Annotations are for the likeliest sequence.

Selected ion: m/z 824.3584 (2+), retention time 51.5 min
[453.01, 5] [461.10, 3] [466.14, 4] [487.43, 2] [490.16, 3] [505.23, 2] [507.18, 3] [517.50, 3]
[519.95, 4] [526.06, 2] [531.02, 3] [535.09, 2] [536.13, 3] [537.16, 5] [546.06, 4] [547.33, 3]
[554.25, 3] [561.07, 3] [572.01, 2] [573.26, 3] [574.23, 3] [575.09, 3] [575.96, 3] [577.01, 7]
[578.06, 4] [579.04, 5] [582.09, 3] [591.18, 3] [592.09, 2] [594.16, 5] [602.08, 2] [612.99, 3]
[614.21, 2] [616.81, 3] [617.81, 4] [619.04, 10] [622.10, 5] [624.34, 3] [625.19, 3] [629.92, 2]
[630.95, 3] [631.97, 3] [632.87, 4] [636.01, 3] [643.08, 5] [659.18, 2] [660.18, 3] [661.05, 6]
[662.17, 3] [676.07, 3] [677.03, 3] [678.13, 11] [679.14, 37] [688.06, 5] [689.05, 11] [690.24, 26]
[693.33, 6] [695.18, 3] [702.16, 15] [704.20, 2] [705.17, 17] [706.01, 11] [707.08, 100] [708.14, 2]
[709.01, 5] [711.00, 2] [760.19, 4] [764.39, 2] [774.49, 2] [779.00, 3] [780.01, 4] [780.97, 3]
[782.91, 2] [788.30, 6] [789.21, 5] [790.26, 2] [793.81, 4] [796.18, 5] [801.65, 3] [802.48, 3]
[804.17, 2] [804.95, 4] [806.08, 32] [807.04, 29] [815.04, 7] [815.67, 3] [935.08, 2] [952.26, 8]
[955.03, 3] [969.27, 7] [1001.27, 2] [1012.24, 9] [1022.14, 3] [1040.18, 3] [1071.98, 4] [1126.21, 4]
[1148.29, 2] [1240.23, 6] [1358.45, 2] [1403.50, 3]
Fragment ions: y3 (453.01) | y4 (582.09) | y5 (679.14) | y8 (1012.24) | y11 (1403.50) | y11(2+) (702.16) | b5 (636.01) | b8 (969.27) | b11 (1358.45) | b5-NH3 (619.04) | b7-H2O (804.17) | b8-NH3 (952.26)
ID: LMYNNGEFPEYDR
Assignment confidence: high
PTMs: none; Elemental formula: C73H102N18O24S; Calculated mass: 1646.7035 Da; Precursor mass error: -0.8 ppm; Share of listed intensity explained: 17%; Bond coverage: 6 of 12; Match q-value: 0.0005; Order not fixed by the main ion series: L1-M2, Y3-N5, G6-F8, D12-R13

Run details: enzyme=trypsin. Instrument and fragmentation method: Orbitrap Fusion Lumos, CID. Fragment tolerance: 0.5 m/z.